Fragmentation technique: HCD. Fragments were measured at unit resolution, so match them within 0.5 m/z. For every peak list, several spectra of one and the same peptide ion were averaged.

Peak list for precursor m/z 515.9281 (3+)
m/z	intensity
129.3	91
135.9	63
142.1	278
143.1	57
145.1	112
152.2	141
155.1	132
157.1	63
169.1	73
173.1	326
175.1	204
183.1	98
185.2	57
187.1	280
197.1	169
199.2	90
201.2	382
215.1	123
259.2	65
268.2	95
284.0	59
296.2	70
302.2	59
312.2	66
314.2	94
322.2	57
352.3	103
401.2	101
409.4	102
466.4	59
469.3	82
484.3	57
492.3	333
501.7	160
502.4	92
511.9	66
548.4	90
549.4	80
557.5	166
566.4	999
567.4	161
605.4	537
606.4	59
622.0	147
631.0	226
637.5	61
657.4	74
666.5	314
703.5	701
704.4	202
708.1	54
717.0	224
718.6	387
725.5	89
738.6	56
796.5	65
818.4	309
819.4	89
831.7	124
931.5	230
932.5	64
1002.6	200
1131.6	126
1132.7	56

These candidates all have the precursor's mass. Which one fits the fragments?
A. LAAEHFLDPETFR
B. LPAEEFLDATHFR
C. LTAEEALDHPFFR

C. The number of matched b and y ions is 4 for A, 4 for B and 18 for C.

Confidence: 99%
Marked peaks: 566.4 [y4], 703.5 [y5], 666.5 [y11(2+)], 818.4 [y6], 187.1 [a2], 931.5 [y7], 631.0 [y10(2+)], 717.0 [y12(2+)], 175.1 [y1], 704.4 [y5 iso1], 1002.6 [y8], 197.1 [b2-H2O], 557.5 [y9-H2O(2+)], 567.4 [y4 iso1], 501.7 [y8(2+)], 622.0 [y10-H2O(2+)], 1131.6 [y9], 215.1 [b2], 352.3 [y5(2+)], 268.2 [b3-H2O], 548.4 [y4-H2O], 819.4 [y6 iso1], 469.3 [y3], 657.4 [y11-H2O(2+)], 932.5 [y7 iso1], 157.1 [y1-H2O], 466.4 [y7(2+)], 322.2 [y2], 1132.7 [y9 iso1]